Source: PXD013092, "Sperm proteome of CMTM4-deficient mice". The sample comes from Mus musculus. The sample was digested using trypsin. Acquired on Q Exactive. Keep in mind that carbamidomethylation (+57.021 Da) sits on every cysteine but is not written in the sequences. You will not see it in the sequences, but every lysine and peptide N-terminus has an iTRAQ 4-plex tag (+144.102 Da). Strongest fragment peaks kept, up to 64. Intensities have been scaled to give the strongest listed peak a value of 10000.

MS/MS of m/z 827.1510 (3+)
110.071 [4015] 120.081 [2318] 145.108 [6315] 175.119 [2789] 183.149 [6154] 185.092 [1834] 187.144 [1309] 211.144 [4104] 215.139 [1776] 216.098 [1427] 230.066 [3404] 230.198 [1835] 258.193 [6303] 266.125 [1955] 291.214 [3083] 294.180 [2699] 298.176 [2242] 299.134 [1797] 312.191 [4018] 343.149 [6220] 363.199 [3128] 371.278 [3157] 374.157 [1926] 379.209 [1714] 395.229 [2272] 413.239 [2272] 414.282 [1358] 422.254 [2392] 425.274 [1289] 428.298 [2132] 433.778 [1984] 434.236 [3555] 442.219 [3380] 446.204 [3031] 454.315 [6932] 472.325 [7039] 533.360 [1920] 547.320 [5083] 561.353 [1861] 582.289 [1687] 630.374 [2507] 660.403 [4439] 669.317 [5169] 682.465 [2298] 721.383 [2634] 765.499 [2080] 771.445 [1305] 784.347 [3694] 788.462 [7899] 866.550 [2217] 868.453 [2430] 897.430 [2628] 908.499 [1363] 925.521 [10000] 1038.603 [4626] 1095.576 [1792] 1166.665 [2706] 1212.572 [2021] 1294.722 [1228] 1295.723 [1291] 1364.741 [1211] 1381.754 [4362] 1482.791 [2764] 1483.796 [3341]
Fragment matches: {"y1 +R": 175.119, "y3 +ST": 363.199, "y4 +A": 434.236, "y5 +L": 547.320, "y6 +I": 660.403, "y7 +Q": 788.462, "y8 +H": 925.521, "y9 +I": 1038.603, "y10 +Q": 1166.665, "y11 +Q": 1294.722, "y12 +S": 1381.754, "y13 +T": 1482.791, "b1 +L": 258.193, "b2 +L": 371.278, "b3 +T": 472.325, "b5 +PI": 682.465, "y8-NH3": 908.499, "b3-H2O": 454.315, "b6-H2O": 765.499, "b7-H2O": 866.550, "a1": 230.198, "internal-PI-CO": 183.149, "internal-LT-CO": 187.144, "internal-PI": 211.144, "internal-LT": 215.139, "internal-SQ": 216.098, "internal-HQ": 266.125, "internal-LTP-H2O": 294.180, "internal-LTP": 312.191, "internal-QIH": 379.209, "internal-TPIT": 413.239, "internal-LTPI": 425.274, "Imm-H": 110.071, "whole tag": 145.108, "y11 M+1": 1295.723, "y13 M+1": 1483.796}
Interpretation: LLTPITTLTSQQIHQILASTR, 0.99
Explained intensity: 65%; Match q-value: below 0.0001; From protein: Collagen alpha-3(VI) chain (Col6a3, E9PWQ3); Protein positions: 1401-1421; Species: Mus musculus; Observed mass: 2478.431 Da; Residues the ladder does not order: P4-I5, T6-L8, S19-T20